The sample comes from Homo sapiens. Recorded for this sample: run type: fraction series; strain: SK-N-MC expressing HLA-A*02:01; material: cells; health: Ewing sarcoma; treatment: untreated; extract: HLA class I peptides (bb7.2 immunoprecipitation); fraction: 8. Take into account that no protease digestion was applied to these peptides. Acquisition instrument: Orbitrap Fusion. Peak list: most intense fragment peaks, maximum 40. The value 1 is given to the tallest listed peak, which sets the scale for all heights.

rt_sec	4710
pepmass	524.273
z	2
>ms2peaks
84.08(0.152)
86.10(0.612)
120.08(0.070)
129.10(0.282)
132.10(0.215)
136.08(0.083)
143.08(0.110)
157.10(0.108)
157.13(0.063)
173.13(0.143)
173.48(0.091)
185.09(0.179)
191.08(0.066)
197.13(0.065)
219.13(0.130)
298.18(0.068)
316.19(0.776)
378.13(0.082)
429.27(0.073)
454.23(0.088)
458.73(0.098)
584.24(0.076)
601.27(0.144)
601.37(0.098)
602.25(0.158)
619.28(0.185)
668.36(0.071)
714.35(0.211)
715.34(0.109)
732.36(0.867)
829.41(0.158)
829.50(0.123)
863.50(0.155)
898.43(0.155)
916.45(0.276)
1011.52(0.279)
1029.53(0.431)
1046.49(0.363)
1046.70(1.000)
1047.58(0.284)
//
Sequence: QLTEM[+15.9949]LPSI, probability 0.99
Explained intensity: 52%
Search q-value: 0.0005
Measured neutral mass: 1046.531 Da
Order not fixed by the main ion series: Q1-M5
Identified fragments:
86.10: immonium L/I
132.10: y1
157.10: internal-PS-CO
185.09: internal-PS
219.13: y2
298.18: y3-H2O
316.19: y3
378.13: internal-TEM[+15.9949]
429.27: y4
454.23: b4-H2O
601.27: b5-H2O
602.25: b5-NH3
619.28: b5
668.36: b6-CH4SO
714.35: b6-H2O
732.36: b6
829.41: b7
898.43: b8-H2O
916.45: b8